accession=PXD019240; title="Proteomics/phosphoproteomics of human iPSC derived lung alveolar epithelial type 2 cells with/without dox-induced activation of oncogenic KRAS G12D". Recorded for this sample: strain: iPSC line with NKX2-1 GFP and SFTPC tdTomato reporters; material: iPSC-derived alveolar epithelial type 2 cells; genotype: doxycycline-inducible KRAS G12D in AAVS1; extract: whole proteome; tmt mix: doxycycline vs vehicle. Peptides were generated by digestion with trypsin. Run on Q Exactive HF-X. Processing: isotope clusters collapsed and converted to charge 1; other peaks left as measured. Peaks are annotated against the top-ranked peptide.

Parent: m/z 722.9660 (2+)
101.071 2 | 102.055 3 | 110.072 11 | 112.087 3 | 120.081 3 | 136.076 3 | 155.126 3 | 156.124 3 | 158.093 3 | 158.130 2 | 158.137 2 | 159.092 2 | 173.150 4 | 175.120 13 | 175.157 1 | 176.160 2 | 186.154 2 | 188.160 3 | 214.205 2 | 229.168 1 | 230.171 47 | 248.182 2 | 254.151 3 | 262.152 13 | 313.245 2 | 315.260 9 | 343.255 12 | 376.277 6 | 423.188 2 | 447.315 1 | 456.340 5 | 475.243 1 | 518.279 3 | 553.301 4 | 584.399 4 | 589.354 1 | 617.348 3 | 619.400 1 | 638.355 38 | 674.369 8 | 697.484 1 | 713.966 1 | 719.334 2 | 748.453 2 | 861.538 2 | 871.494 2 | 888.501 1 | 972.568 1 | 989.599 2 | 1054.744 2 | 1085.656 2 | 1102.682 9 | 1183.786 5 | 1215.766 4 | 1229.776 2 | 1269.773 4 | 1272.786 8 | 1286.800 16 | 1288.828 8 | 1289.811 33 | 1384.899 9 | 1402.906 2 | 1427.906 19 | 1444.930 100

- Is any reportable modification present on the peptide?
  Yes. On the peptide: a TMT 6/10/11-plex tag on the N-terminus and a TMT 6/10/11-plex tag on K5.

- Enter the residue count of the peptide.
  It has 8 residues.

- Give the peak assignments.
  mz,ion
175.120,y1 +R
262.152,y2 +S
748.453,y4 +K(tmt)E
861.538,y5 +L
989.599,y6 +Q
1102.682,y7 +L
343.255,b1 +(tmt)-I
456.340,b2 +L
584.399,b3 +Q
697.484,b4 +L
1054.744,b5 +K(tmt)
1183.786,b6 +E
158.093,y1-NH3
972.568,y6-NH3
1085.656,y7-NH3
315.260,a1
713.966,precursor-H2O++
1444.930,precursor
101.071,immonium Q
102.055,immonium E
112.087,immonium R-NH3
230.171,intact tag

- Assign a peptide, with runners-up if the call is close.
  #1 (tmt)-ILQLK(tmt)ESR, 0.99